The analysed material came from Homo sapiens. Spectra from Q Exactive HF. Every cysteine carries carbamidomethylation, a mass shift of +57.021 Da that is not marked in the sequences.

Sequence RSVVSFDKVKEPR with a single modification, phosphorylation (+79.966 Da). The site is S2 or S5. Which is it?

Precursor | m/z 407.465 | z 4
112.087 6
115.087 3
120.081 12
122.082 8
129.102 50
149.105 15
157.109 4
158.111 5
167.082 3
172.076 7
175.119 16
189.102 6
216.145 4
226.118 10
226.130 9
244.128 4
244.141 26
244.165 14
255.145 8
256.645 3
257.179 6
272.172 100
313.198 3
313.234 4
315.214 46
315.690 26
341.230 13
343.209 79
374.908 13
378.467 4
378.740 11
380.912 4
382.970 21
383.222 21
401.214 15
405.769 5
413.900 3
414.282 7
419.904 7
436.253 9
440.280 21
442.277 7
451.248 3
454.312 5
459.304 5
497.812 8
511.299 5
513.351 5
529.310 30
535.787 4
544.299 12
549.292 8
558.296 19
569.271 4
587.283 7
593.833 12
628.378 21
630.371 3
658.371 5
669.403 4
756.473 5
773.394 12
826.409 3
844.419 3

The assignment to S5 agrees with b2 at 244.141, b3 at 343.209 and b4 at 442.277, while the assignment to S2 does not. The position is S5, as in RSVVS(ph)FDKVKEPR.

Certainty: 99%
Fragment assignments: 272.17 (y2); 343.21 (b3); 315.21 (a3); 529.31 (y4); 244.14 (b2); 382.97 (precursor-H3PO4++++); 628.38 (y5); 383.22 (precursor-H3PO4++++ 13C); 175.12 (y1); 401.21 (y3); 120.08 (F immonium); 544.30 (y9-H3PO4++); 773.39 (b7-H3PO4); 593.83 (y10-H3PO4++); 378.74 (y6++); 226.13 (b2-H2O); 436.25 (y7++); 255.15 (y2-NH3); 442.28 (b4); 414.28 (a4); 112.09 (R-NH3 immonium); 756.47 (y6); 658.37 (b6-H3PO4); 511.30 (b5-H3PO4); 244.13 (internal DK); 157.11 (y1-H2O); 216.15 (a2); 451.25 (b8-H3PO4++); 256.65 (y4-NH3++)